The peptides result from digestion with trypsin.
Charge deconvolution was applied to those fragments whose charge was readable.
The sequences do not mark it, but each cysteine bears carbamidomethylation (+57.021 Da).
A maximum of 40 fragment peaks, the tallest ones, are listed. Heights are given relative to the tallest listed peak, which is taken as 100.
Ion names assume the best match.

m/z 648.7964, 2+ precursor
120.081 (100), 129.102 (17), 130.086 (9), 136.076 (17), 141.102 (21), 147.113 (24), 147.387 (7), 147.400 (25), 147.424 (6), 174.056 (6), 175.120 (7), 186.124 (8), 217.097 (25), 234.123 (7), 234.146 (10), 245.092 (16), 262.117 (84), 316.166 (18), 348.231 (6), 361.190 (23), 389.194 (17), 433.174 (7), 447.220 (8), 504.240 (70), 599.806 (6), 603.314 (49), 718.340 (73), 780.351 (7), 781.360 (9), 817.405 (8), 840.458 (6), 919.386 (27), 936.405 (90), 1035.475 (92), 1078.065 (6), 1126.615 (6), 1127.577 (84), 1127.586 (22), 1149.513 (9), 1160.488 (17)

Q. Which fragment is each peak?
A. y1 +K (147.11), y4 +GQD (447.22), y5 +G (504.24), y6 +V (603.31), y7 +D (718.34), y8 +W[+31.9898] (936.41), y9 +V (1035.48), y10 +N (1149.51), b2 +FN (262.12), b3 +V (361.19), y1-18 (129.10), y1-17 (130.09), y8-17 (919.39), b2-17 (245.09), a2 (234.12), int(VW[+31.9898]D) (433.17), immonium F (120.08)

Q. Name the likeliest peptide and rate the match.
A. FNVW[+31.9898]DVGGQDK (very likely, 90%)

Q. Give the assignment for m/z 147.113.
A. mz=147.113; ion=y1; description=the last residue (K), charge 1+